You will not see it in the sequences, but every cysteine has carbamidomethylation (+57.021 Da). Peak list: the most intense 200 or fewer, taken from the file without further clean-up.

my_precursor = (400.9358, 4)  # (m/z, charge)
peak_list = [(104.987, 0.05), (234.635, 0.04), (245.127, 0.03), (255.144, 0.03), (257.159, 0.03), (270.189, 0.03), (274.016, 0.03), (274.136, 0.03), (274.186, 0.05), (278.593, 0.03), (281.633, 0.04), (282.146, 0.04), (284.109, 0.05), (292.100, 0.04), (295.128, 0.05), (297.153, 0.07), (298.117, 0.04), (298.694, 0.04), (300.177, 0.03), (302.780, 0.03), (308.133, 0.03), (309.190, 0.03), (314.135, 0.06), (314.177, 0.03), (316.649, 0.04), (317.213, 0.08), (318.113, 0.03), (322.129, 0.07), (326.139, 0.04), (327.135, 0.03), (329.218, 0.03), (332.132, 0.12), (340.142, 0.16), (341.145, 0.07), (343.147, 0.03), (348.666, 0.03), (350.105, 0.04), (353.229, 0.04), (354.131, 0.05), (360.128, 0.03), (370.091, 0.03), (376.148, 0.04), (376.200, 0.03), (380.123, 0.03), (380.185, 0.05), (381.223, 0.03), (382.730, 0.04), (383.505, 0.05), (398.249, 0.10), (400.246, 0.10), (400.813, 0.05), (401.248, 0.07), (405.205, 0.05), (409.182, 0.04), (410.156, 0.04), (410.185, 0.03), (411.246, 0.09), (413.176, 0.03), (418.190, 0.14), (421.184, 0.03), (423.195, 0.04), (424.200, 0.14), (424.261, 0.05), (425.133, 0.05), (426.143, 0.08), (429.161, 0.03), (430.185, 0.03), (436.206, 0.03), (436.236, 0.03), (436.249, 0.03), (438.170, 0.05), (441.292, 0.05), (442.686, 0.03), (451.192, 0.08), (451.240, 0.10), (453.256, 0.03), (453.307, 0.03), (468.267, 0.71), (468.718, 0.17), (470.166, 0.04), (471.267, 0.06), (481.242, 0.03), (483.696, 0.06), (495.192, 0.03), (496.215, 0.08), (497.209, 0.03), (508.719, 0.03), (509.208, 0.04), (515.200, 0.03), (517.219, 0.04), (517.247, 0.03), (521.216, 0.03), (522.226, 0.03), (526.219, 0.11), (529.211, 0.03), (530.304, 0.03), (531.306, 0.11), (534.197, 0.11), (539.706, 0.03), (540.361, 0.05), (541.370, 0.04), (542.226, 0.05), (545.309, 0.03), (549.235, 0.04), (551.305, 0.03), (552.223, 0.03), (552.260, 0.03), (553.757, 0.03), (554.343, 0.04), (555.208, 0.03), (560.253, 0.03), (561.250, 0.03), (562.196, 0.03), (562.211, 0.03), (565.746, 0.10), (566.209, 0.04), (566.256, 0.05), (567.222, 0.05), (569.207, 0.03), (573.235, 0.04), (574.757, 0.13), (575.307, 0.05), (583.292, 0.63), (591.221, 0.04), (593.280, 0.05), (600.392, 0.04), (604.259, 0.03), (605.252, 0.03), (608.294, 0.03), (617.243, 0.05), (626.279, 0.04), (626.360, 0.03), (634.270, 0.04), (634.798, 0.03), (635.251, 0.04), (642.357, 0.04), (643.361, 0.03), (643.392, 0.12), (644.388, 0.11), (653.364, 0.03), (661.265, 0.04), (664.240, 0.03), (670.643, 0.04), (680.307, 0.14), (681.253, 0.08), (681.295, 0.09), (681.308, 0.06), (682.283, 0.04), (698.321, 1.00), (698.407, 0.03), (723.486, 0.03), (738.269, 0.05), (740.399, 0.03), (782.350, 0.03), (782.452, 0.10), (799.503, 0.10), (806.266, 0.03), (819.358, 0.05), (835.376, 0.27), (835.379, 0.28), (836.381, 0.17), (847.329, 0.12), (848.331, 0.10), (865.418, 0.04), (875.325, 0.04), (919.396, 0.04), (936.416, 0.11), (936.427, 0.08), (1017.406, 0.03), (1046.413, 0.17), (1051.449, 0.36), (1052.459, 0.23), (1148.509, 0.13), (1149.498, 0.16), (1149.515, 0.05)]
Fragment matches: y2 274.186, y3 411.246, y4 468.267, y4^2 234.635, y5 583.292, y6 698.321, y7 835.379, y7^2 418.190, y8 936.427, y8^2 468.718, y9 1051.449, y10 1148.509, y10^2 574.757, y10^3 383.505, b2 245.127, y2-NH3 257.159, y4-NH3 451.240, y5-NH3 566.256, y6-H2O 680.307, y6-NH3 681.295, y7-H2O^2 409.182, y8-NH3 919.396, y9-H2O^2 517.219, y10-H2O^2 565.746, y11-H2O^2 634.270, internal PDT 314.135, internal MAH 340.142, internal AHPD 421.184, internal HPDT 451.192, internal MAH iso1 341.145, y6-H2O iso1 681.308, y7 iso1 836.381, y9 iso1 1052.459, y10 iso1 1149.515
Suggested sequence: IMAHPDTHDDGHVR
Confidence: 99%
Lower-ranked matches: none in contention
Monoisotopic mass: 1599.7212 Da; Cleavages seen: 10 of 13; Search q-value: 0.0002; Protein match: Dimethylallyltransferase/geranyltranstransferase (CCNA_02150, A0A0H3C9P5); Residues: 125-138; Organism: Caulobacter vibrioides; Residues the ladder does not order: I1-M2, A3-H4, V13-R14

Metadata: Sample source (organism): Caulobacter vibrioides NA1000. Sample details: strain: NA1000; medium: PYE. Digestion: trypsin. The mass spectrometer used for acquisition was timsTOF Pro.